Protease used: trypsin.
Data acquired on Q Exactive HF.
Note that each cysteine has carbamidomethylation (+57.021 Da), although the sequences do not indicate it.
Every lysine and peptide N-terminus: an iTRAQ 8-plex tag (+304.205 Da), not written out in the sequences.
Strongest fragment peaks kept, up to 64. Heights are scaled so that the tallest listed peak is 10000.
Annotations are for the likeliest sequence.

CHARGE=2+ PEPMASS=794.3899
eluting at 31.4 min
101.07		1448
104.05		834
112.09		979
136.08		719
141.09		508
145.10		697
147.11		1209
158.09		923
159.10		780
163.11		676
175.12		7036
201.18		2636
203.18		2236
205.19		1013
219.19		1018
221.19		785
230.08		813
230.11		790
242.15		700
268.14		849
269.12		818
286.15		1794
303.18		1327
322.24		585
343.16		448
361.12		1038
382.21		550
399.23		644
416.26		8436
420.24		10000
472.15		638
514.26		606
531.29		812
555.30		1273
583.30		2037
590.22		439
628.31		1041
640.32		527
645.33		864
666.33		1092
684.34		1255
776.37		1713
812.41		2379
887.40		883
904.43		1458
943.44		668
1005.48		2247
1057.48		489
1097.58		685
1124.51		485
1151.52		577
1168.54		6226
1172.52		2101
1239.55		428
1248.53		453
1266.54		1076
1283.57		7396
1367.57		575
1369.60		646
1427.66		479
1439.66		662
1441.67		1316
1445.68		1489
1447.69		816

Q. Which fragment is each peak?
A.
175.12: y1
303.18: y2
416.26: y3
531.29: y4
645.33: y5
776.37: y6
904.43: y7
1005.48: y8
1168.54: y9
420.24: b1
583.30: b2
684.34: b3
812.41: b4
943.44: b5
1057.48: b6
1172.52: b7
158.09: y1-17
286.15: y2-17
399.23: y3-17
514.26: y4-17
628.31: y5-17
887.40: y7-17
1151.52: y9-17
666.33: b3-18
555.30: a2
230.11: TQ internal
242.15: LQ internal
343.16: NDL internal
361.12: MND internal
101.07: Imm-Q
104.05: Imm-M
112.09: Imm-R-17
136.08: Imm-Y

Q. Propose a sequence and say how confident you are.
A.
- DYTQMNDLQR | near certain, 99%